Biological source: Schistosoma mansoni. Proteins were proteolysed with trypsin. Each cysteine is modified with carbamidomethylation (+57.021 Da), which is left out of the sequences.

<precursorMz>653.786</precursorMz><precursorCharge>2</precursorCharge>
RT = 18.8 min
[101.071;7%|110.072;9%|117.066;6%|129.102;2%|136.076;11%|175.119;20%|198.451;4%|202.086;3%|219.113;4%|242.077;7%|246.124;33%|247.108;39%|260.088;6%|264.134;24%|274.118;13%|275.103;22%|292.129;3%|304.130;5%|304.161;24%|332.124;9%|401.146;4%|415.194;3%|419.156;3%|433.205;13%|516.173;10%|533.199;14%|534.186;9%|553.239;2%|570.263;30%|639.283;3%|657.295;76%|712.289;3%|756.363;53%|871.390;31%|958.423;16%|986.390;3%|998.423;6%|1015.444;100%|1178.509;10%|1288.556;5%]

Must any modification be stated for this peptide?
The answer is no.

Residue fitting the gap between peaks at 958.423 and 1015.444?
The match is glycine (G): gap 57.021, residue mass 57.021.

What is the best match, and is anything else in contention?
QYGSDVSHEER (0.99)

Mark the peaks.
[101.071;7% a1|110.072;9% imm. H|117.066;6% unassigned|129.102;2% unassigned|136.076;11% imm. Y|175.119;20% y1|198.451;4% unassigned|202.086;3% unassigned|219.113;4% unassigned|242.077;7% int(GSD-H2O)|246.124;33% unassigned|247.108;39% unassigned|260.088;6% int(GSD)|264.134;24% a2|274.118;13% b2-H2O|275.103;22% b2-NH3|292.129;3% b2|304.130;5% unassigned|304.161;24% y2|332.124;9% b3-NH3|401.146;4% unassigned|415.194;3% y3-H2O|419.156;3% b4-NH3|433.205;13% y3|516.173;10% unassigned|533.199;14% b5-H2O|534.186;9% b5-NH3|553.239;2% y4-NH3|570.263;30% y4|639.283;3% y5-H2O|657.295;76% y5|712.289;3% unassigned|756.363;53% y6|871.390;31% y7|958.423;16% y8|986.390;3% b9-NH3|998.423;6% y9-NH3|1015.444;100% y9|1178.509;10% y10|1288.556;5% unassigned]

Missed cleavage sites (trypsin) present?
None were missed.

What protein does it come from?
Dynein light chain (A0A3Q0KUT2), residues 61 to 71.

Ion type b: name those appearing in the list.
b2.

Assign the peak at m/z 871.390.
The ion y7 gives the peak at m/z 871.390; it corresponds to the last 7 residues (DVSHEER), charge 1+.